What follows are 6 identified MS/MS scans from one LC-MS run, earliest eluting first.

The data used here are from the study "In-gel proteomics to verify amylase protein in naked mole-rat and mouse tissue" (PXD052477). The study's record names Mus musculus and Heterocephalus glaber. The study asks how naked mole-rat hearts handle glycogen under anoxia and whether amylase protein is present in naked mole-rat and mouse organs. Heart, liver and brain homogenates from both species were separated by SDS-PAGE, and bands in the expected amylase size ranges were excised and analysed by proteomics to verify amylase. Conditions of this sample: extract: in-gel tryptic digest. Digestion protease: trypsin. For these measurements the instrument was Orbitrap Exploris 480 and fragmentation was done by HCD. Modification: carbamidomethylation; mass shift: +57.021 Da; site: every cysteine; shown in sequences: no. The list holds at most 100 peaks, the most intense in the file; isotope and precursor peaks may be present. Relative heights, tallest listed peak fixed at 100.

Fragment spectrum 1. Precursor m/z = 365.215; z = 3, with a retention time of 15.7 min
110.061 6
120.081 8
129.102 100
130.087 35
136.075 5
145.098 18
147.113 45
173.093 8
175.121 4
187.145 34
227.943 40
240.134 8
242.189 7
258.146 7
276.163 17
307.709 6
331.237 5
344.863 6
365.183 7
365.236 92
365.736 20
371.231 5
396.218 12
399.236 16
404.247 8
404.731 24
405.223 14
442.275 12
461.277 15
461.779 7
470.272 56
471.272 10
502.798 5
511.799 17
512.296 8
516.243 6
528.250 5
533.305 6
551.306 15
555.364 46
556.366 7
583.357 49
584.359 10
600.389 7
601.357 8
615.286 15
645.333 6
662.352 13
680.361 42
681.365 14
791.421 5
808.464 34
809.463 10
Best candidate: ATLKEFKEK
Match probability: 0.99
Modified residues: none; Matched intensity: 47%; Order not shown by the fragments: K7-E8
Peak identities: immonium F (120.081); y1-H2O (129.102); y1-NH3 (130.087); a2 (145.098); y1 (147.113); b2 (173.093); y2-H2O (258.146); y4^2 (276.163); int LKE (371.231); y6-NH3^2 (396.218); y3 (404.247); y6^2 (404.731); y7^2 (461.277); y7^2 iso1 (461.779); y8-H2O^2 (502.798); y8^2 (511.799); y8^2 iso1 (512.296); y4-H2O (533.305); y5-H2O (662.352); y5 (680.361); y5 iso1 (681.365); y6-NH3 (791.421); y6 (808.464); y6 iso1 (809.463)

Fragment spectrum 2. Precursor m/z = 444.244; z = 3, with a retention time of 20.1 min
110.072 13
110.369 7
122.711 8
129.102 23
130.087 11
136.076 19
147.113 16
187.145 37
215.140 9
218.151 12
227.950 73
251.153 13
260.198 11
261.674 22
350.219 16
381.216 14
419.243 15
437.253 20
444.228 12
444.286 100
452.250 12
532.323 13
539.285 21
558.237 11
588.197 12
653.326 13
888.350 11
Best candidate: VIHSIQNSAYAK
Match probability: 0.99
Modified residues: none; Matched intensity: 43%; Order not shown by the fragments: V1-H3, I5-Q6
Peak identities: immonium H (110.072); y1-H2O (129.102); y1-NH3 (130.087); immonium Y (136.076); y1 (147.113); y2 (218.151); int IH (251.153); b3 (350.219); y3 (381.216); b4-H2O (419.243); b4 (437.253); y4 (452.250); b5-H2O (532.323); y5 (539.285); y6 (653.326)

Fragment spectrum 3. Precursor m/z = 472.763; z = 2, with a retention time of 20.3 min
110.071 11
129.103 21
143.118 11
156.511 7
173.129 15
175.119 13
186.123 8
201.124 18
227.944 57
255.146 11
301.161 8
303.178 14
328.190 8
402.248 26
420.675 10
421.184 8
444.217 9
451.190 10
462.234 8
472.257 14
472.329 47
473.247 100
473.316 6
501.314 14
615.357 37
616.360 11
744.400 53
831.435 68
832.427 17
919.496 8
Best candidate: LSENVVQR
Match probability: 0.99
Modified residues: none; Matched intensity: 43%; Order not shown by the fragments: none
Peak identities: a2 (173.129); y1 (175.119); b2 (201.124); y2 (303.178); y3 (402.248); b4 (444.217); y4 (501.314); y5 (615.357); y5 iso1 (616.360); y6 (744.400); y7 (831.435)

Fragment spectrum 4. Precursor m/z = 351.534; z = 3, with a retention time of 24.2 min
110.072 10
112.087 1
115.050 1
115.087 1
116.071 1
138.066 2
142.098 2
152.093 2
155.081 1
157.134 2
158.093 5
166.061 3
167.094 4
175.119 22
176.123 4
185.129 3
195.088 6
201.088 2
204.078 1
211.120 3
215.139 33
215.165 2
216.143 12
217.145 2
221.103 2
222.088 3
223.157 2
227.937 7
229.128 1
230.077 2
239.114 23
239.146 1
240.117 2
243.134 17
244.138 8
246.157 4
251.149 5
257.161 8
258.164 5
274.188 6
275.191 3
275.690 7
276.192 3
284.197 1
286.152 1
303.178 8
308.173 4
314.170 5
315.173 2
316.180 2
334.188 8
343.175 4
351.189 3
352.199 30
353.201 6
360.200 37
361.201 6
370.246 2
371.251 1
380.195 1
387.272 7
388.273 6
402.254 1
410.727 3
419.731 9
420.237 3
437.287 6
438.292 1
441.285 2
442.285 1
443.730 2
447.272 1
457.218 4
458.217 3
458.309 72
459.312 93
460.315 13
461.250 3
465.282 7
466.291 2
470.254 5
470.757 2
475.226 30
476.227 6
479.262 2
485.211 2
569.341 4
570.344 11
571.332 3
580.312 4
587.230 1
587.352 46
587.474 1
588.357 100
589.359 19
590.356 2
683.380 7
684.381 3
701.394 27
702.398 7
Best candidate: LTHLLDGGAR
Match probability: 0.99
Modified residues: none; Matched intensity: 37%; Order not shown by the fragments: none
Peak identities: immonium H (110.072); immonium R-NH3 (112.087); y3^2 (152.093); y1-NH3 (158.093); y1 (175.119); y1 iso1 (176.123); b2 (215.139); b2 iso1 (216.143); b2 iso2 (217.145); y2-NH3 (229.128); int DGG (230.077); y2 (246.157); y3-NH3 (286.152); y3 (303.178); b3-H2O (334.188); y4-NH3 (343.175); int THL (352.199); int THL iso1 (353.201); y4 (360.200); y4 iso1 (361.201); y8-H2O^2 (410.727); y8^2 (419.731); y8^2 iso1 (420.237); a4 (437.287); a4 iso1 (438.292); b4-H2O (447.272); y5-H2O (457.218); y5-H2O iso1 (458.217); y9-H2O^2 (461.250); b4 (465.282); y9^2 (470.254); y9^2 iso1 (470.757); y5 (475.226); y5 iso1 (476.227); int HLLD (479.262); y7-H2O (683.380); y7-H2O iso1 (684.381); y7 (701.394); y7 iso1 (702.398)

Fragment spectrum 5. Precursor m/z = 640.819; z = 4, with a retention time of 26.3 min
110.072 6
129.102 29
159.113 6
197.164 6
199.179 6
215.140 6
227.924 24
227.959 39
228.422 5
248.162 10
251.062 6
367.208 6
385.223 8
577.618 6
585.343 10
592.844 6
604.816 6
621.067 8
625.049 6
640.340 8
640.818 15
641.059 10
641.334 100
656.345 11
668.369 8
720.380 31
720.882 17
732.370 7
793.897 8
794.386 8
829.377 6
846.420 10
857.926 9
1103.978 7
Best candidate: KLLEGEENRLEAGM[Oxidation]QNM[Oxidation]SIHTK
Match probability: 0.90
Modified residues: oxidation on M14 and oxidation on M17; Matched intensity: 41%; Order not shown by the fragments: K1-E11, A12-G13, S18-I19, T21-K22
Peak identities: immonium H (110.072); y1-H2O (129.102); y2 (248.162); y3-H2O (367.208); y3 (385.223); y5 (585.343); prec^4 (640.818); b11^2 (656.345); b13^2 (720.380); b13^2 iso1 (720.882); y6 (732.370); b14^2 (793.897); y7-NH3 (829.377); y7 (846.420); b15^2 (857.926)

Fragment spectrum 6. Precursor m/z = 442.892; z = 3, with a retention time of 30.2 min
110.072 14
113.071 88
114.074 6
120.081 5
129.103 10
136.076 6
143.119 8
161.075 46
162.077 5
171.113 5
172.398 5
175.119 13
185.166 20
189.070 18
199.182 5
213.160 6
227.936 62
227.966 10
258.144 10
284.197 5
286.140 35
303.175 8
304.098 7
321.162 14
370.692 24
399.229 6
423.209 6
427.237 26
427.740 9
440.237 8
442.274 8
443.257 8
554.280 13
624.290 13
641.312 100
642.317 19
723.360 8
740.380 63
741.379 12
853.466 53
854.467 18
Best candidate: GMDGILVSNHGAR
Match probability: 0.99
Modified residues: none; Matched intensity: 72%; Order not shown by the fragments: G1-M2, G4-I5, G11-A12
Peak identities: immonium H (110.072); int GI-CO (143.119); a2 (161.075); a2 iso1 (162.077); int GI (171.113); y1 (175.119); int LV-CO (185.166); b2 (189.070); int LV (213.160); int GIL (284.197); int DGI (286.140); y3 (303.175); b3 (304.098); y6^2 (321.162); y7^2 (370.692); y4-NH3 (423.209); y8^2 (427.237); y8^2 iso1 (427.740); y4 (440.237); y5 (554.280); y6-NH3 (624.290); y6 (641.312); y6 iso1 (642.317); y7-NH3 (723.360); y7 (740.380); y7 iso1 (741.379); y8 (853.466); y8 iso1 (854.467)